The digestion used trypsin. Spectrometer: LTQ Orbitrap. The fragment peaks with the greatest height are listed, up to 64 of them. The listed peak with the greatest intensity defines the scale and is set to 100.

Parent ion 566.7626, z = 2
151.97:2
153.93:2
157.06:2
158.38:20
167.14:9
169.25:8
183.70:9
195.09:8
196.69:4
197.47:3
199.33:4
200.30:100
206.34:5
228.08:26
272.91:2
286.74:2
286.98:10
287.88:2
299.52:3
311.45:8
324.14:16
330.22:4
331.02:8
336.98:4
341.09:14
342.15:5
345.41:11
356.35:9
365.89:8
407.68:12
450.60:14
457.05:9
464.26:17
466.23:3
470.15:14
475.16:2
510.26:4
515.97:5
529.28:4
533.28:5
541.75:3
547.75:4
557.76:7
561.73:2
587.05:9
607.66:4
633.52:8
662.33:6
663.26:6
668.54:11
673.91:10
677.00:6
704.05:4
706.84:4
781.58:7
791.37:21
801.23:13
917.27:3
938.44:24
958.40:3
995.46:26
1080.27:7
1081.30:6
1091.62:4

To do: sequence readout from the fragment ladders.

The neutral mass of the precursor (m/z 566.7626, 2+) is 1131.511 Da.

Reading from the C-terminal end, the y series starts at water plus a proton (19.018):
y? 533.28: +514.26 = a gap (residues unknown)
y? 662.33: +129.05 = E
y? 791.37: +129.04 = E
y? 938.44: +147.07 = F
y? 995.46: +57.02 = G
What remains between the final y ion and the whole peptide (MH+)? 137.06 = H

b fragments, read from the N-terminus, starting with one proton (1.007):
b2 195.09: +194.08 = perhaps G + H (order unknown)
b3 342.15: +147.06 = F
b? 958.40: +616.25 = a gap (residues unknown)
MH+ minus water minus the last b ion: 156.11 = R

The complement of y 533.28 lies 358.15 from b 958.40: a gap (residues unknown)

What the steps support is HGFEE<gap 358.15>R; they leave the rest open.

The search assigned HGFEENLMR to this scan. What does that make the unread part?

NLM weighs 358.167, for the gap of 358.15.
Total: 1131.513 Da calculated, 1131.511 Da from the precursor.

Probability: 99%
Fragment ions:
195.09 → b2
324.14 → b3-H2O
342.15 → b3
533.28 → y4
557.76 → p-H2O++
662.33 → y5
791.37 → y6
938.44 → y7
958.40 → b8
995.46 → y8